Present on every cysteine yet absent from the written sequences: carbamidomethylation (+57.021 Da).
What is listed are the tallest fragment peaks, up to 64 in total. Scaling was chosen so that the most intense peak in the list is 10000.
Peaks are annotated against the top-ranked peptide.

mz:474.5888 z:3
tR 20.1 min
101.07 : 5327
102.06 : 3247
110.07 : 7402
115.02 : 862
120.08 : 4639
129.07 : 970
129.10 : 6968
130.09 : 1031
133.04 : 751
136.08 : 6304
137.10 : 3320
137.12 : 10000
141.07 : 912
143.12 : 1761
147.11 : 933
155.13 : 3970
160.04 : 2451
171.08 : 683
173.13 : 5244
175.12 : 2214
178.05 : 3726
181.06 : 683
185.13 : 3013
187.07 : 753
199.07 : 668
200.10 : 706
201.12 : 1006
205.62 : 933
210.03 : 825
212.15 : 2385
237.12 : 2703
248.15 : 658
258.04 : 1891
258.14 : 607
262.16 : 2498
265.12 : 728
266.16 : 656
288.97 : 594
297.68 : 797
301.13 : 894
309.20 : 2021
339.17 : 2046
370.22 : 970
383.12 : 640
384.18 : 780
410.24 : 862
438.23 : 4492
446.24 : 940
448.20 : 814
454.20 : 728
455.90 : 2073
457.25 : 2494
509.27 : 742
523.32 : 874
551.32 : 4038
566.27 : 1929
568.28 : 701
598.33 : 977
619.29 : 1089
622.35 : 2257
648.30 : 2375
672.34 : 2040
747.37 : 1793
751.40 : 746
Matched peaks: 101.07 Imm-Q | 137.12 y(1)-H2O | 155.13 y(1) | 212.15 y(2) | 339.17 b(3) | 370.22 y(4) | 410.24 a(4) | 438.23 b(4) | 457.25 y(5) | 523.32 a(5) | 551.32 b(5) | 568.28 y(6)-NH3 | 622.35 b(6) | 672.34 y(7)
Proposed peptides:
1) GR(+10)DVIAQSQSGTGK(+8), 99%
PTMs: a heavy SILAC label on R2 and a heavy SILAC label on K14
Error: +4.0 ppm
Share of listed intensity explained: 32%
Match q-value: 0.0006
Source protein: Eukaryotic initiation factor 4A-III (EIF4A3, P38919)
Stretches of unproven order: G1-D3, S8-Q9, G11-T12

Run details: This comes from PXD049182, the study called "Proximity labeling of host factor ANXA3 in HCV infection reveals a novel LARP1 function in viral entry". The study looks for host proteins near annexin A3 (ANXA3) in hepatitis C virus-infected hepatoma cells, using BioID2 proximity labeling with SILAC quantification. ANXA3-BioID2 or BioID2-only cells, HCV-infected or uninfected, were biotin-labeled. Sample conditions: organism: Homo sapiens; hepatitis C virus; strain: Huh7.5; material: cell lysate streptavidin pull-down; extract: biotinylated proteins, streptavidin enrichment, in-gel trypsin digest. The peptides result from digestion with trypsin. MS instrument: Q Exactive | fragmentation: HCD.